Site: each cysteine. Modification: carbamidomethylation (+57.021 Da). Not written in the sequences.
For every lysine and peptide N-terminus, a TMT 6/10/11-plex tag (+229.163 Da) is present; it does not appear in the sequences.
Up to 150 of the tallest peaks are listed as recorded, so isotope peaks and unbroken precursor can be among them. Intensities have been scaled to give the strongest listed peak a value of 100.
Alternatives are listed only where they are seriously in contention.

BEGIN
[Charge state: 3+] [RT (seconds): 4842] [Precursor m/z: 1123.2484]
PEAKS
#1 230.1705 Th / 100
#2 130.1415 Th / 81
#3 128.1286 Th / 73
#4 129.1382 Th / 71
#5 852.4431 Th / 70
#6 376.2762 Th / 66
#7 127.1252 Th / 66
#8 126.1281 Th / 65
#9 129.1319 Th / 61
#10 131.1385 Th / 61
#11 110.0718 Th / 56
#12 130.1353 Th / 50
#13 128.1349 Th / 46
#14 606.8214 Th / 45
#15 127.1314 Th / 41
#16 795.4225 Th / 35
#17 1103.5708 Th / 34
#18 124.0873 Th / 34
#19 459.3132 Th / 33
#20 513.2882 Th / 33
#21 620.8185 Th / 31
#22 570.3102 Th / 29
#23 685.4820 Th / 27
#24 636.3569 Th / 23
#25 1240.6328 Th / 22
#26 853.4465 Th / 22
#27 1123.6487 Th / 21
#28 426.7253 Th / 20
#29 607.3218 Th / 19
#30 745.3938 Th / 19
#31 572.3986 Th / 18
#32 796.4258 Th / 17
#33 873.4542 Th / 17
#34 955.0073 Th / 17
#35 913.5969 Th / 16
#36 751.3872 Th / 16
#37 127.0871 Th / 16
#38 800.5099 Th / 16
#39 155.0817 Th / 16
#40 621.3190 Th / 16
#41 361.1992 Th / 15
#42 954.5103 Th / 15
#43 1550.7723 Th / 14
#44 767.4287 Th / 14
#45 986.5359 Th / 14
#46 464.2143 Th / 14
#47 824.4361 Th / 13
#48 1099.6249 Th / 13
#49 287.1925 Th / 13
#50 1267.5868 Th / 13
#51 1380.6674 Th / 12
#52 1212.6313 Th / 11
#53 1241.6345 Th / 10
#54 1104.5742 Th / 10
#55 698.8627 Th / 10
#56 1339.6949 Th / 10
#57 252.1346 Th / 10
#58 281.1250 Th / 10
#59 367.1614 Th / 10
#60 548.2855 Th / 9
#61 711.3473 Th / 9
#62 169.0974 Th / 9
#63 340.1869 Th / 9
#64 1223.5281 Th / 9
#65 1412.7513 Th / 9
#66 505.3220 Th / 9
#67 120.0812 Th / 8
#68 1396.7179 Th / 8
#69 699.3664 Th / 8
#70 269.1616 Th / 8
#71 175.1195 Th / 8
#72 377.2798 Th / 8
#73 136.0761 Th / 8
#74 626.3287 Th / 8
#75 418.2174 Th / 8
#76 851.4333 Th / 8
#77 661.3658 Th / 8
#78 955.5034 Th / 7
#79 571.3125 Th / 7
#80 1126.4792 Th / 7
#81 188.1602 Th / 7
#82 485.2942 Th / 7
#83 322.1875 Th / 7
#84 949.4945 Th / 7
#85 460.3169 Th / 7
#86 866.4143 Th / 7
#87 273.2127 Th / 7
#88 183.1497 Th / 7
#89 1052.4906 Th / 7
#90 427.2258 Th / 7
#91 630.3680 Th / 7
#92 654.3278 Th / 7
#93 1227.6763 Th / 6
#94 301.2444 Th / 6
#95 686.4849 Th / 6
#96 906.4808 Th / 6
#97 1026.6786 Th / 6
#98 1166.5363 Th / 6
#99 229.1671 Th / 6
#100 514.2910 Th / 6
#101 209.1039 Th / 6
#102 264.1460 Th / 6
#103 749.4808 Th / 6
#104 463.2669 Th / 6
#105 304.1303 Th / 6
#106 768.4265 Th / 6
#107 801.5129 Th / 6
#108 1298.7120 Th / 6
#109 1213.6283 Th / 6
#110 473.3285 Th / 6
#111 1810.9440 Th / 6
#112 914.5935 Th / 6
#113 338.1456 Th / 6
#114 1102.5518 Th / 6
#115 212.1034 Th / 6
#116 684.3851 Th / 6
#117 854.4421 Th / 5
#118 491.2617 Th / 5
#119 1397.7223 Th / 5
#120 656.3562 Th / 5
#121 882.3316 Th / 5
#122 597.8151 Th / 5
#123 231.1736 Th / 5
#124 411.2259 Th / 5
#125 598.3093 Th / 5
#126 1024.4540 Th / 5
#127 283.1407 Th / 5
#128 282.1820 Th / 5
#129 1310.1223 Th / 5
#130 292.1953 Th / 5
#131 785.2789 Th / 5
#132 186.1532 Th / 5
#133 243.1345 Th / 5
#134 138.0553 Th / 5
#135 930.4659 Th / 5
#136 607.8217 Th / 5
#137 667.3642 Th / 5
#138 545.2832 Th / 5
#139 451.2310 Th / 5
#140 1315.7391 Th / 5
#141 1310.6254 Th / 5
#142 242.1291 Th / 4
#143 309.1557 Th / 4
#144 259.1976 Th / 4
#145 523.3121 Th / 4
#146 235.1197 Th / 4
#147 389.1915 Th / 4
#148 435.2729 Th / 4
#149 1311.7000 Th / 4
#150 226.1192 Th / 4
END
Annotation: 230.1705 tag ion, 130.1415 reporter ion, 128.1286 reporter ion, 129.1382 reporter ion, 852.4431 b7, 376.2762 y1, 127.1252 reporter ion, 126.1281 reporter ion, 129.1319 reporter ion, 131.1385 reporter ion, 110.0718 imm(H), 130.1353 reporter ion, 128.1349 reporter ion, 127.1314 reporter ion, 795.4225 b6, 1103.5708 b10, 459.3132 y2-CH4SO, 513.2882 b3, 620.8185 b11²⁺, 570.3102 b4, 685.4820 y4-CH4SO, 1240.6328 b11, 853.4465 b7 M+1, 572.3986 y3-CH4SO, 796.4258 b6 M+1, 913.5969 y6-CH4SO, 800.5099 y5-CH4SO, 621.3190 b11²⁺ M+1, 767.4287 a6, 464.2143 PPGPD internal, 287.1925 b1, 1212.6313 a11, 1241.6345 b11 M+1, 1104.5742 b10 M+1, 698.8627 b13²⁺, 1339.6949 b12, 252.1346 GPP internal, 367.1614 PGPD internal, 1396.7179 b13, 699.3664 b13²⁺ M+1, 377.2798 y1 M+1, 571.3125 b4 M+1, 485.2942 a3, 949.4945 b8, 460.3169 y2-CH4SO M+1, 686.4849 y4-CH4SO M+1, 1026.6786 y7-CH4SO, 514.2910 b3 M+1, 749.4808 y4, 768.4265 a6 M+1, 801.5129 y5-CH4SO M+1, 1213.6283 a11 M+1, 1810.9440 y14-CH4SO, 914.5935 y6-CH4SO M+1, 854.4421 b7 M+2, 1397.7223 b13 M+1, 231.1736 tag ion M+1, 283.1407 GPQ internal, 1310.1223 b24²⁺, 930.4659 b18²⁺, 667.3642 b5, 545.2832 PPGHVG internal, 1310.6254 b24²⁺ M+1, 309.1557 GPPG internal, 259.1976 a1, 523.3121 y2, 389.1915 PPGH internal, 1311.7000 a12
Possible sequences:
#1 GPEGPQGPPGHVGPPGPDECEILDIIM[Oxidation]K - fairly high
Molecular formula: C142[13C]8H237N35[15N]2O46S2
Theoretical neutral mass: 3366.6994 Da
Mass error: +7.1 ppm
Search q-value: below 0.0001
Protein match: Collagen alpha-1(VI) chain (Col6a1, Q04857)
Observed mass: 3366.723 Da
Order taken from the database: P2-E3, P9-G10, P14-D18, E19-D24

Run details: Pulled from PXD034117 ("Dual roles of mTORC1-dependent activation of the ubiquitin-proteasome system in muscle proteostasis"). Species: Mus musculus. The sample: material: skeletal muscle. Proteolytic enzyme: trypsin. Instrument = Q Exactive HF.